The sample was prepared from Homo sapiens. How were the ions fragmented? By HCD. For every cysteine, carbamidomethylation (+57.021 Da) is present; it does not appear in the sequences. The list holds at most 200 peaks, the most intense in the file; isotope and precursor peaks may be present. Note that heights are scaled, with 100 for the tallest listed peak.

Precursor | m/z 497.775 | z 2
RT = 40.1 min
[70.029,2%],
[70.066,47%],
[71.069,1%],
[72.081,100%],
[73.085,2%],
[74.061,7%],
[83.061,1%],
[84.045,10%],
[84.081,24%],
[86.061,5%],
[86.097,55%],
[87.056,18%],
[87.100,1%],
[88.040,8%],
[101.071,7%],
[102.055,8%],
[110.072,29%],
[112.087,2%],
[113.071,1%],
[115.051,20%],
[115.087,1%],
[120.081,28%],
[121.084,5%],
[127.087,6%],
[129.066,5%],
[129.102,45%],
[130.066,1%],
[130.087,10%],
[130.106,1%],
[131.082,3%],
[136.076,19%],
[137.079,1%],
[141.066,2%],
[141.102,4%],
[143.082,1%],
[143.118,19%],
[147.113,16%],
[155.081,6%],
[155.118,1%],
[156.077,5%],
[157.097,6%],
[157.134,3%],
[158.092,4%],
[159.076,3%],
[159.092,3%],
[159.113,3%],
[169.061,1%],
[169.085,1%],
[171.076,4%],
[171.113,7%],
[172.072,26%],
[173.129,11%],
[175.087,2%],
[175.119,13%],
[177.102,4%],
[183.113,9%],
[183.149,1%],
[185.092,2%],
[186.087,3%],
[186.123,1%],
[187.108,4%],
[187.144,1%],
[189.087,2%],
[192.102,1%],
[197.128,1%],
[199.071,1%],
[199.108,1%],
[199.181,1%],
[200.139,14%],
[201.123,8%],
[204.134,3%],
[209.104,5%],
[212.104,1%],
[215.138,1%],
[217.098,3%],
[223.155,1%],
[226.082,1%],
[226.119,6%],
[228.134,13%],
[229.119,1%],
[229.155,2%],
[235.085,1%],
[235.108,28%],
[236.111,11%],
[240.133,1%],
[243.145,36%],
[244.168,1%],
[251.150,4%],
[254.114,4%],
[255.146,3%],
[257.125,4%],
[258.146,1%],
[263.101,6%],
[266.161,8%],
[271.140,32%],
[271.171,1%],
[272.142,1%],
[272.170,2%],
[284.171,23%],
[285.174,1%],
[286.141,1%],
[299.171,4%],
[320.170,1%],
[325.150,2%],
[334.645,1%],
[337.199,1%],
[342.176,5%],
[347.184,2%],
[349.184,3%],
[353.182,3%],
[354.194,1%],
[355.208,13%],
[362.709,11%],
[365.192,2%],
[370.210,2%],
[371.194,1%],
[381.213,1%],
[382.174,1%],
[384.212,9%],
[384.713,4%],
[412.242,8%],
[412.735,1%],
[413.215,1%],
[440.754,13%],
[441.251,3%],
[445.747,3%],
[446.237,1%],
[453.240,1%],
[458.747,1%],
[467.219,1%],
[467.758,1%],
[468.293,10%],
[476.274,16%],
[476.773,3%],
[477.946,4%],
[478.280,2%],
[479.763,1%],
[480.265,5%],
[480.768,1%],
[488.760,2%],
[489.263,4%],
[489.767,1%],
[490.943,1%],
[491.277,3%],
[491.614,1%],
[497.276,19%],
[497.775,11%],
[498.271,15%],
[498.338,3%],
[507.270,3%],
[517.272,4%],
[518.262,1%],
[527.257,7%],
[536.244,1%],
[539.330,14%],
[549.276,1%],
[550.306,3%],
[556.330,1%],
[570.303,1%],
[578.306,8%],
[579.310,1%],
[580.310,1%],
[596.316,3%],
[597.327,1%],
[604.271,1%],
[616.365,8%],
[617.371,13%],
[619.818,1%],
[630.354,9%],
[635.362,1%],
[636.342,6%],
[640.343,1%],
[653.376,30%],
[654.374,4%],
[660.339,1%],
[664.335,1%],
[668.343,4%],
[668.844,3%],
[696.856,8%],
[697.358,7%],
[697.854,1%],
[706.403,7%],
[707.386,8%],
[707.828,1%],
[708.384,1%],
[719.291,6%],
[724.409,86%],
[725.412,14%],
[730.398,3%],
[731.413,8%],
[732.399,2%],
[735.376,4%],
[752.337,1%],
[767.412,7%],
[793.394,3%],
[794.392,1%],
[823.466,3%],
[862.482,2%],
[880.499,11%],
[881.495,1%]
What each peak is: {"147.113": "y1+ +K", "284.171": "y2+ +H", "355.208": "y3+ +A", "468.293": "y4+ +L", "539.330": "y5+ +A", "653.376": "y6+ +N", "724.409": "y7+ +A", "362.709": "y7++", "412.242": "y8++ +V", "880.499": "y9+ +G", "440.754": "y9++", "115.051": "b1+ +[+43.0058]-A", "172.072": "b2+ +G", "271.140": "b3+ +V", "342.176": "b4+ +A", "527.257": "b6+ +NA", "640.343": "b7+ +L", "129.102": "y1-H2O+", "130.087": "y1-NH3+", "266.161": "y2-H2O+", "337.199": "y3-H2O+", "636.342": "y6-NH3+", "707.386": "y7-NH3+", "354.194": "y7-NH3++", "87.056": "a1+", "243.145": "a3+", "489.263": "prec-NH3++", "497.775": "prec++", "143.118": "int VA-CO", "157.097": "int GV", "158.092": "int AN-CO", "171.113": "int VA", "186.087": "int AN", "209.104": "int AH", "228.134": "int GVA", "257.125": "int ANA", "299.171": "int NAL", "370.210": "int ANAL", "72.081": "immonium V", "84.081": "immonium K-NH3", "86.097": "immonium L/I", "110.072": "immonium H", "73.085": "immonium V isotope", "87.100": "immonium L/I isotope", "130.106": "y1-H2O+ isotope", "272.142": "b3+ isotope", "285.174": "y2+ isotope", "489.767": "prec-NH3++ isotope", "654.374": "y6+ isotope", "708.384": "y7-NH3+ isotope", "725.412": "y7+ isotope", "881.495": "y9+ isotope"}
First choice: [+43.0058]-AGVANALAHK (firm, 99%)
Modifications: carbamylation on the N-terminus
Backbone bonds with an ion: 9 of 9
Observed mass: 993.535 Da
Order not shown by the fragments: none